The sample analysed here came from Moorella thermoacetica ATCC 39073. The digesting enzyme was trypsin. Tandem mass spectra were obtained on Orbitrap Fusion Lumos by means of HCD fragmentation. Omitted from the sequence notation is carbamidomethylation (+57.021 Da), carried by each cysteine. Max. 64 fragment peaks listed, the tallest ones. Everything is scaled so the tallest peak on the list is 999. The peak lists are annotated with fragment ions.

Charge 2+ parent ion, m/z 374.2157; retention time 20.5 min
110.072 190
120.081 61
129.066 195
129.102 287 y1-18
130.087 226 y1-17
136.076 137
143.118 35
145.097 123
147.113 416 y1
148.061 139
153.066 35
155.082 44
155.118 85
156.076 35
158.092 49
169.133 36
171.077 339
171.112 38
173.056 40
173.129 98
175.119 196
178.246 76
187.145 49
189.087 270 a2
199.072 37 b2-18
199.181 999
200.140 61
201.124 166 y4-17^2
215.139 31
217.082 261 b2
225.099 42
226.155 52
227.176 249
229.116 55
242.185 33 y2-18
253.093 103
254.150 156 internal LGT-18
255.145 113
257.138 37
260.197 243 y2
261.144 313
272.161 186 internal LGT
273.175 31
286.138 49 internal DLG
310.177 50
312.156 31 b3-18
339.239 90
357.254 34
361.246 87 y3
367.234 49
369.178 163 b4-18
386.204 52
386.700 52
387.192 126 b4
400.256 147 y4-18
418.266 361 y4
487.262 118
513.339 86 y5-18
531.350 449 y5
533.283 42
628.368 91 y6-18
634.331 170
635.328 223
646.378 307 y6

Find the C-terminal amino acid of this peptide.
Lysine, written K.

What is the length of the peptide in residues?
7 residues long.

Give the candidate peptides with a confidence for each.
TDLGTIK
Chance of being right: 99%
Not ruled out: none found

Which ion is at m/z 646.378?
m/z 646.378 = y6; the last 6 residues (DLGTIK), charge 1+.